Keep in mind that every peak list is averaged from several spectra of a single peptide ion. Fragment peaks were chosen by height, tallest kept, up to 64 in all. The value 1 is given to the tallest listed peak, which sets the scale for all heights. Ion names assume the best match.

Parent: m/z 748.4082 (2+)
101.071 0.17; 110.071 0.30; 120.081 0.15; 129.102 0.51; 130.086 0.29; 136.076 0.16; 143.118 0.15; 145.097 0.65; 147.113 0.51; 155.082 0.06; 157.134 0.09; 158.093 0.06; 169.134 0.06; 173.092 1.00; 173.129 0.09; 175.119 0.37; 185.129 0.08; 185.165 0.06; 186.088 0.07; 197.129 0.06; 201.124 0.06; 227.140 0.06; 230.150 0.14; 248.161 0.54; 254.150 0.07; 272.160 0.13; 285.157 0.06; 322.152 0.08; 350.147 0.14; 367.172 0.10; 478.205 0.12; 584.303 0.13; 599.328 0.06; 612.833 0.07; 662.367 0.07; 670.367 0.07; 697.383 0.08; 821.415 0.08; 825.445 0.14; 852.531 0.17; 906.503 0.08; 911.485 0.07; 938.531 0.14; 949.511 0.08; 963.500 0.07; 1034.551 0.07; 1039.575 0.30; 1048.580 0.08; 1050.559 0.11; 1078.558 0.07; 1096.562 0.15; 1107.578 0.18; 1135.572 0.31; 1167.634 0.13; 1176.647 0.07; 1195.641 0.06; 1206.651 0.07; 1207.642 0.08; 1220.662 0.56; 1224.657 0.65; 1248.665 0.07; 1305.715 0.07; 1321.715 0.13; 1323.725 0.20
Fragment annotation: 584.303 [y6] | 697.383 [y7 +I] | 825.445 [y8 +Q] | 938.531 [y9 +I] | 1039.575 [y10 +T] | 1167.634 [y11 +Q] | 1224.657 [y12 +G] | 612.833 [y12^2] | 1323.725 [y13 +V] | 662.367 [y13^2] | 173.092 [b2 +TA] | 272.160 [b3 +V] | 1206.651 [y12-18] | 1305.715 [y13-18] | 155.082 [b2-18] | 254.150 [b3-18] | 1096.562 [b12-17] | 145.097 [a2] | 285.157 [int VGQ] | 101.071 [Q immonium] | 1207.642 [y12-18 isotope]
Peptide: TAVGQTIQIGSGITK with a sodium ion in place of a proton (+21.982 Da); the site is not settled
Probability: 0.99
Protein: Cell division protein FtsZ (ftsZ, P0A9A6)
Location: 52-66
Protein's organism: Escherichia coli

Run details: Sample source (organism): Escherichia coli. Frag. method: HCD.